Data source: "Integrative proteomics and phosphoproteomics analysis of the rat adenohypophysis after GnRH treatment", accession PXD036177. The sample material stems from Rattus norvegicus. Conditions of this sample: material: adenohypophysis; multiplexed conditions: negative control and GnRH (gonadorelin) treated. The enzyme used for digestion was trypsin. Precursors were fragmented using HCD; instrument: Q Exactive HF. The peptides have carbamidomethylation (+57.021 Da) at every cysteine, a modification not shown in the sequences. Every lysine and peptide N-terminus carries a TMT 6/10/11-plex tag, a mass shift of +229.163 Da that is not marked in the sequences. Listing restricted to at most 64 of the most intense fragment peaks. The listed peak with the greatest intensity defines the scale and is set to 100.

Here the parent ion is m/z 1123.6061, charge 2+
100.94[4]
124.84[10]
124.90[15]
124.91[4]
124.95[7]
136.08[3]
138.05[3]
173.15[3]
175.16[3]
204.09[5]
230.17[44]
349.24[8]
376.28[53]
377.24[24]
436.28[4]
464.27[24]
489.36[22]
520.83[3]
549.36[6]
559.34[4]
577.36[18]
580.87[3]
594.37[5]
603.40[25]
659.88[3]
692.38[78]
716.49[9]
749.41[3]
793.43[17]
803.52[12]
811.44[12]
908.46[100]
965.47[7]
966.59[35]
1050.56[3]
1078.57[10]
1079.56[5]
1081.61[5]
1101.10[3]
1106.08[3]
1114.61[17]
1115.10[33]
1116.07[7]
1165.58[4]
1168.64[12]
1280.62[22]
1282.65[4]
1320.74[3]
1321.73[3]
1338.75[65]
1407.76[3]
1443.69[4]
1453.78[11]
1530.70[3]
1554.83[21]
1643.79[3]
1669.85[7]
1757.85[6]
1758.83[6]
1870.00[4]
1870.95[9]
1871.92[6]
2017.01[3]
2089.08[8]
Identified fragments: 376.28 (y1 +K), 489.36 (y2 +I), 603.40 (y3 +N), 716.49 (y4 +L), 803.52 (y5 +S), 966.59 (y6 +Y), 1081.61 (y7 +D), 1168.64 (y8 +S), 1338.75 (y10 +GI), 1453.78 (y11 +N(deam)), 1554.83 (y12 +T), 1669.85 (y13 +D), 377.24 (b1 +F), 464.27 (b2 +S), 577.36 (b3 +I), 692.38 (b4 +D), 793.43 (b5 +T), 908.46 (b6 +N(deam)), 965.47 (b7 +G), 1078.57 (b8 +I), 1280.62 (b10 +SD), 1443.69 (b11 +Y), 1530.70 (b12 +S), 1643.79 (b13 +L), 1757.85 (b14 +N), 1320.74 (y10-H2O), 1321.73 (y10-NH3), 559.34 (b3-H2O), 349.24 (a1), 436.28 (a2), 549.36 (a3), 1050.56 (a8), 1114.61 (precursor-H2O 2+), 1115.10 (precursor-NH3 2+), 136.08 (imm Y), 230.17 (whole tag)
Putative peptide: FSIDTN(deam)GISDYSLNIK
Estimated confidence: 0.99
Alternatives: none found
Modified residues: deamidation on N6
Molecular formula: C95[13C]8H162N20[15N]2O33
Monoisotopic mass: 2245.1884 Da
Precursor mass error: +4.1 ppm
Intensity explained: 83%
Backbone bonds with an ion: 15 of 15
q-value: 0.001
Source protein: Alpha-1-inhibitor 3 (A1i3, P14046)
Protein's organism: Rattus norvegicus
Observed mass: 2245.198 Da